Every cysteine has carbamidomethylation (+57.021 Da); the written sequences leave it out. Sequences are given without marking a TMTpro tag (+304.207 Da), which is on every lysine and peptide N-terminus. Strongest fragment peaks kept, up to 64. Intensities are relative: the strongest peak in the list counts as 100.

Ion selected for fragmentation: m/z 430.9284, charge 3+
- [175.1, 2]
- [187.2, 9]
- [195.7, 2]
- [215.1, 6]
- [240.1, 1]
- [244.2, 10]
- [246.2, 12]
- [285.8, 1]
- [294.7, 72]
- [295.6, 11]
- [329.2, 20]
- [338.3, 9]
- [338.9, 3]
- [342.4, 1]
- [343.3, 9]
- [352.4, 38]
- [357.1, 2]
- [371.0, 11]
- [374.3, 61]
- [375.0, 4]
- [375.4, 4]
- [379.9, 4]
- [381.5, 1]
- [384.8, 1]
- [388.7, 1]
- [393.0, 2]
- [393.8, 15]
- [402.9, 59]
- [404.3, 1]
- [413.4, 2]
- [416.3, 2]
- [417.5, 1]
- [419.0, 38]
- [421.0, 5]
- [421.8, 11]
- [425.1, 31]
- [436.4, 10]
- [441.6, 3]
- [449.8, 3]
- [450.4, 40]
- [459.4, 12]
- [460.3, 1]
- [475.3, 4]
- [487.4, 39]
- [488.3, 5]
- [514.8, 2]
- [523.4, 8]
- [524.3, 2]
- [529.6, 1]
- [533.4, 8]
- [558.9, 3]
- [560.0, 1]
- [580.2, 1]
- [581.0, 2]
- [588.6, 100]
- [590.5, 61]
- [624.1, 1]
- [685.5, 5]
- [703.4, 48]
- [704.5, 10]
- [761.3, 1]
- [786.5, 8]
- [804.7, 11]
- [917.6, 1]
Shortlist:
#1 IDGITIQAR	0.99
Modifications: only the fixed ones | Molecular formula: C50[13C]7H100N14[15N]2O17 | Error: +0.4 ppm | Backbone bonds with an ion: 7 of 8 | Protein match: Spectrin alpha chain, non-erythrocytic 1 (Sptan1, P16546) | Organism: Mus musculus | Observed mass: 1289.763 Da | Residues the ladder does not order: I1-D2
Annotation:
- [175.1, 2] [?]
- [187.2, 9] [?]
- [195.7, 2] [?]
- [215.1, 6] [?]
- [240.1, 1] [?]
- [244.2, 10] [y4++]
- [246.2, 12] [y2]
- [285.8, 1] [?]
- [294.7, 72] [y5++]
- [295.6, 11] [?]
- [329.2, 20] [?]
- [338.3, 9] [?]
- [338.9, 3] [?]
- [342.4, 1] [?]
- [343.3, 9] [?]
- [352.4, 38] [b4++]
- [357.1, 2] [?]
- [371.0, 11] [y7-H2O++]
- [374.3, 61] [y3]
- [375.0, 4] [?]
- [375.4, 4] [?]
- [379.9, 4] [y7++]
- [381.5, 1] [?]
- [384.8, 1] [?]
- [388.7, 1] [?]
- [393.0, 2] [?]
- [393.8, 15] [b5-H2O++]
- [402.9, 59] [b5++]
- [404.3, 1] [?]
- [413.4, 2] [?]
- [416.3, 2] [?]
- [417.5, 1] [?]
- [419.0, 38] [?]
- [421.0, 5] [?]
- [421.8, 11] [?]
- [425.1, 31] [precursor-H2O+++]
- [436.4, 10] [?]
- [441.6, 3] [?]
- [449.8, 3] [?]
- [450.4, 40] [b6-H2O++]
- [459.4, 12] [b6++]
- [460.3, 1] [?]
- [475.3, 4] [?]
- [487.4, 39] [y4]
- [488.3, 5] [y4 13C]
- [514.8, 2] [?]
- [523.4, 8] [b7++]
- [524.3, 2] [?]
- [529.6, 1] [?]
- [533.4, 8] [b2]
- [558.9, 3] [b8++]
- [560.0, 1] [?]
- [580.2, 1] [?]
- [581.0, 2] [?]
- [588.6, 100] [y5]
- [590.5, 61] [b3]
- [624.1, 1] [?]
- [685.5, 5] [b4-H2O]
- [703.4, 48] [b4]
- [704.5, 10] [b4 13C]
- [761.3, 1] [?]
- [786.5, 8] [?]
- [804.7, 11] [b5]
- [917.6, 1] [?]

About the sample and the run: Material from Mus musculus was analysed. Experimental condition: material: retina; mixed conditions: nine mouse strains at 4, 12 and 18 months, both sexes, plus pooled carrier channel. Proteolysis was carried out with trypsin. The fragmentation method was CID, and the measurements were made on Orbitrap Eclipse. The fragment scans are low resolution (about ±0.5 m/z).